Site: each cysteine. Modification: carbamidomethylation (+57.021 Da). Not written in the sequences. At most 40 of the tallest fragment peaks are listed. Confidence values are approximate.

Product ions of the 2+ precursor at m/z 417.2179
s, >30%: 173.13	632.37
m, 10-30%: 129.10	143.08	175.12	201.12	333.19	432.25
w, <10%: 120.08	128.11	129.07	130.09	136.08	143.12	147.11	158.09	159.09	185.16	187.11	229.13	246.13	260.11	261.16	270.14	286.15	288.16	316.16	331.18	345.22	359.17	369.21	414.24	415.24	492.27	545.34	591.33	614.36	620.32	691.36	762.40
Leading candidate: AAAGMVWK
Probability correct: 0.99
Modifications: none | Chemical formula: C38H60N10O9S | Error: -6.3 ppm | Intensity explained: 30% | Source protein: Deoxynucleotidyltransferase terminal-interacting protein 1 (Dnttip1, Q99LB0) | Protein positions: 180-187 | Neutral mass: 832.421 Da | Residues whose order the peaks leave open: G4-M5
Assignments: 147.11 is y1 | 333.19 is y2 | 432.25 is y3 | 620.32 is y5 | 691.36 is y6 | 762.40 is y7 | 143.08 is b2 | 129.10 is y1-H2O | 130.09 is y1-NH3 | 316.16 is y2-NH3 | 260.11 is AGM internal | 359.17 is AGMV internal | 159.09 is imm(W)

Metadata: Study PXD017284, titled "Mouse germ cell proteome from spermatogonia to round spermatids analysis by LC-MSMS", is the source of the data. Biological source: Mus musculus. Recorded for this sample: material: male germ cells; fraction: fraction 4. The protein sample was treated with trypsin for digestion. Spectra were recorded on Q Exactive HF using HCD fragmentation.